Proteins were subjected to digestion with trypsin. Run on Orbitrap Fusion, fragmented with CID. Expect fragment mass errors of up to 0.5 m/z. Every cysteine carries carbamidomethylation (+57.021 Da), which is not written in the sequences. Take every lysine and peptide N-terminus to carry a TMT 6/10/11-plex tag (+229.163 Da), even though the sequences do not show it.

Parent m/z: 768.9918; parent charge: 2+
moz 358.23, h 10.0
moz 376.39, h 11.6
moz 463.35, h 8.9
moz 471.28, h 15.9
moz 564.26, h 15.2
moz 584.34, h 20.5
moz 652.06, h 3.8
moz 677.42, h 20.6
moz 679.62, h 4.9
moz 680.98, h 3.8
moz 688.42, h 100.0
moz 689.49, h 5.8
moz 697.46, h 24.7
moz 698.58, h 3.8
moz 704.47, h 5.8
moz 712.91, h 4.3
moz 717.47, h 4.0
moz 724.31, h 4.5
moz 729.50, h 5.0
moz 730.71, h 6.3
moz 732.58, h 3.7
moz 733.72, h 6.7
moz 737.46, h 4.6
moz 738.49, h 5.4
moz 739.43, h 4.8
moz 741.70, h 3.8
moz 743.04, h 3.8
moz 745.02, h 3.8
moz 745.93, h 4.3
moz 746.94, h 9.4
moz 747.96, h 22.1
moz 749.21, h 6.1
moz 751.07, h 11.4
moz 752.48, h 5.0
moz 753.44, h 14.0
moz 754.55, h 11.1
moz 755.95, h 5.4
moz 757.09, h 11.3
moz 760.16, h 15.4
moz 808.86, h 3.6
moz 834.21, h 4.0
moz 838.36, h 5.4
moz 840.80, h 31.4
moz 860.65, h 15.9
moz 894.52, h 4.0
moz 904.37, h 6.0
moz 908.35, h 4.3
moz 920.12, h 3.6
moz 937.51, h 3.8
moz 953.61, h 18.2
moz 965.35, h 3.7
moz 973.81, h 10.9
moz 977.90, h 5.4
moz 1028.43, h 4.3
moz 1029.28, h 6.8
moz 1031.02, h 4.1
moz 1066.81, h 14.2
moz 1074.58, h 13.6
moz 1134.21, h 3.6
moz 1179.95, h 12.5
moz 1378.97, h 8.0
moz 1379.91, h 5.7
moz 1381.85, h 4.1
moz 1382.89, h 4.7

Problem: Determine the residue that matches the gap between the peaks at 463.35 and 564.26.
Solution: That is a gap of 100.91, so it matches threonine (T) (residue mass 101.05).

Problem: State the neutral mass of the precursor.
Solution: Taking the proton mass 1.00728 off the m/z and then multiplying by 2 gives 1535.969 Da.

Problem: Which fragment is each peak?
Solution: 376.39 (y1 +K), 463.35 (y2 +S), 564.26 (y3 +T), 677.42 (y4 +L), 840.80 (y5 +Y), 953.61 (y6 +L), 1066.81 (y7 +L), 1179.95 (y8 +L), 358.23 (b1 +Q), 471.28 (b2 +L), 584.34 (b3 +L), 697.46 (b4 +L), 860.65 (b5 +Y), 973.81 (b6 +L), 1074.58 (b7 +T), 679.62 (b4-H2O), 760.16 (parent-H2O 2+), 698.58 (b4 isotope)

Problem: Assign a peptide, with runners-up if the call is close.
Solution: QLLLYLTSK (prob. 0.99)

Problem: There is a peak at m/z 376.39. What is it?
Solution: m/z 376.39 is labelled y1, which refers to the last residue (K), charge 1+.